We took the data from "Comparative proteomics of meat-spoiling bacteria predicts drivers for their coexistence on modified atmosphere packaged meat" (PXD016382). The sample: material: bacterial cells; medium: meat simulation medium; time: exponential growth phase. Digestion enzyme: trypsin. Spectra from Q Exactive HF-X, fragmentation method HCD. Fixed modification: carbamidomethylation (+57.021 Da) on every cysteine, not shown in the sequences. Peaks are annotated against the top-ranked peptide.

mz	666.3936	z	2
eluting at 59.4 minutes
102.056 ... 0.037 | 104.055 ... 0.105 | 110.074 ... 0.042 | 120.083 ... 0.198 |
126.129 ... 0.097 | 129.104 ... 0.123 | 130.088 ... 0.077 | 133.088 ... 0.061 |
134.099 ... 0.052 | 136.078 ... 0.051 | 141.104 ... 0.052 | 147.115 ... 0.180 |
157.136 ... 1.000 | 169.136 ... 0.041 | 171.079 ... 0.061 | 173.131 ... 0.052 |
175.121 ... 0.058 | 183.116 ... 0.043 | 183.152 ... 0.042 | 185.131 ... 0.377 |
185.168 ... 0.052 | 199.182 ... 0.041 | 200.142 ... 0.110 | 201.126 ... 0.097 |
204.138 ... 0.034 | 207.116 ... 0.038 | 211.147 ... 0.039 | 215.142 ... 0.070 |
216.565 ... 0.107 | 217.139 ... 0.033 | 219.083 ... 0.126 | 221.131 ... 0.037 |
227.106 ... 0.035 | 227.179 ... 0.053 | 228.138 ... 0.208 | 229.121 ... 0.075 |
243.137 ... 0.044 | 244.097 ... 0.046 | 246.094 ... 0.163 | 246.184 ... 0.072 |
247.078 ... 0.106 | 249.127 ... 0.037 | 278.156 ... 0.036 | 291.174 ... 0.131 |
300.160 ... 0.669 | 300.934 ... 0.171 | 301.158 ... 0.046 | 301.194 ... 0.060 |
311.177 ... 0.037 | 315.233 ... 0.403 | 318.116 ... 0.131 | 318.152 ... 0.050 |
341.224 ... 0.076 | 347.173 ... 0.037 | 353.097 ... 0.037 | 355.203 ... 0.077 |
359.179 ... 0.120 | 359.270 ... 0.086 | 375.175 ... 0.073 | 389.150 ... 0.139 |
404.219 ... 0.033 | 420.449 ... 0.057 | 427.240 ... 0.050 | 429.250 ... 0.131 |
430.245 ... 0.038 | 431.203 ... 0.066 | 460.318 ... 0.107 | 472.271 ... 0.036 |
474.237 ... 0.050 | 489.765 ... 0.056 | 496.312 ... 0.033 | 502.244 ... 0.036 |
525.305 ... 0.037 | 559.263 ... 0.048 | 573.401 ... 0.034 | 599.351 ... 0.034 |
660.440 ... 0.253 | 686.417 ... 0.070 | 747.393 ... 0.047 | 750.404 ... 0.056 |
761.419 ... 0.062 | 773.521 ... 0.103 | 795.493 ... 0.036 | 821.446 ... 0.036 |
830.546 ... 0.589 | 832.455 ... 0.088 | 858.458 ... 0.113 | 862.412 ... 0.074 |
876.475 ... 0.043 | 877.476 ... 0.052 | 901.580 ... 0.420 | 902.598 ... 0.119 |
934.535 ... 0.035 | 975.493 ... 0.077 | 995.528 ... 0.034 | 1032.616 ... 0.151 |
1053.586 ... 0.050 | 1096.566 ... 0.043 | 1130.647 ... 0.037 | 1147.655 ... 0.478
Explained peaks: immonium M at 104.055, y1-H2O at 129.104, y1-NH3 at 130.088, y1 at 147.115, a2 at 157.136, int(LS-CO) at 173.131, int(LS-H2O) at 183.116, b2 at 185.131, int(LS) at 201.126, int(LT) at 215.142, int(DM-CO) at 219.083, int(ID) at 229.121, y2 at 246.184, int(DM) at 247.078, b3 at 300.160, int(DMA) at 318.116, y3 at 359.270, b4 at 431.203, y4 at 460.318, b5 at 502.244, b6 at 559.263, y5 at 573.401, y6 at 660.440, y7 at 773.521, y8 at 830.546, y9 at 901.580, y10 at 1032.616, y11 at 1147.655
ID: AIDMAGLSLTLVK (secure, 99%)
Modifications: none; Calculated mass: 1330.7530 Da; Error: +14.7 ppm; Intensity explained: 53%; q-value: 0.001; Source protein: DhaKLM operon coactivator DhaQ (CKN69_02455, A0A4R9CMS6); Position in protein: 298-310; Stretches of unproven order: A1-I2